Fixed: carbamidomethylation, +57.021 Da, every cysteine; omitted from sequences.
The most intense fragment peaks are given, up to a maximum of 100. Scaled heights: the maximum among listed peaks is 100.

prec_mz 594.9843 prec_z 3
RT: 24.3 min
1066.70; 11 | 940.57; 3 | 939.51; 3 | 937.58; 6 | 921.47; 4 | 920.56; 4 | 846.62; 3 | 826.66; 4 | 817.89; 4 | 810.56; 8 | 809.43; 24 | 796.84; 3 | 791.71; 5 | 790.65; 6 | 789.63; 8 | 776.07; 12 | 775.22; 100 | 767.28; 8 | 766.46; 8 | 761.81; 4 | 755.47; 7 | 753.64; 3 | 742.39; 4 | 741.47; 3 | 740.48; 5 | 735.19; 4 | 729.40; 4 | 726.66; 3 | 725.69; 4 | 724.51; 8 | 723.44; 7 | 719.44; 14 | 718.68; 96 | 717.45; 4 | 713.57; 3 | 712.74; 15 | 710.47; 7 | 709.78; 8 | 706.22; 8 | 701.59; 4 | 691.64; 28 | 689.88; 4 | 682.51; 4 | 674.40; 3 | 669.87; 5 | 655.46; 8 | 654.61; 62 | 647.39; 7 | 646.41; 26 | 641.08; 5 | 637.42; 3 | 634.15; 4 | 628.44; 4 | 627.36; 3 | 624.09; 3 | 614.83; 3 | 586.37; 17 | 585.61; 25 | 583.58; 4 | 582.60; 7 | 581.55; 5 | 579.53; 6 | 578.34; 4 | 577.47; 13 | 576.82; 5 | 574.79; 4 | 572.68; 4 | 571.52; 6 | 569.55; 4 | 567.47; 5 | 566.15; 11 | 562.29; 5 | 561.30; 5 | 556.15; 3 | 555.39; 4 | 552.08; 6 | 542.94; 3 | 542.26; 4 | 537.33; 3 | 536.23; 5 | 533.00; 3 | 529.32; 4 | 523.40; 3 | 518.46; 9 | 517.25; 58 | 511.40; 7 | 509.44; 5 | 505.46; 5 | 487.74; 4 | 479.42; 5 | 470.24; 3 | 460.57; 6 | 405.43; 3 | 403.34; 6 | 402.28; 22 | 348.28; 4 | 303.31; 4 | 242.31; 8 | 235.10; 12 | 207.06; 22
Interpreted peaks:
303.31	y2 +QR
402.28	y3 +V
517.25	y4 +D
646.41	y5 +E
809.43	y6 +Y
937.58	y7 +Q
1066.70	y8 +E
654.61	y10++ +IK
718.68	y11++ +K
775.22	y12++ +I
566.15	y13+++ +F
235.10	b2 +SF
348.28	b3 +I
717.45	b6 +KIK
846.62	b7 +E
691.64	b11++
207.06	a2
403.34	y3 isotope
647.39	y5 isotope
810.56	y6 isotope
Possible sequences:
#1 SFIKIKEQYEDVQR - 99%
Molecular formula: C80H127N21O25 | Theoretical neutral mass: 1781.9312 Da | Taxon: Bacillus subtilis | Measured neutral mass: 1781.931 Da | Residues the ladder does not order: I5-K6, Q13-R14

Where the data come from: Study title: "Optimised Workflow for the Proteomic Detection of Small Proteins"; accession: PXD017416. In terms of species, the sample is from Bacillus subtilis subsp. subtilis str. 168. The sample: strain: 168 trp+; material: cells (intracellular proteins); extract: Arg-C digest; method: LTQ Orbitrap Elite, CID. Tandem mass spectra were obtained by CID. Fragment masses are of low resolution, good to about 0.5 m/z.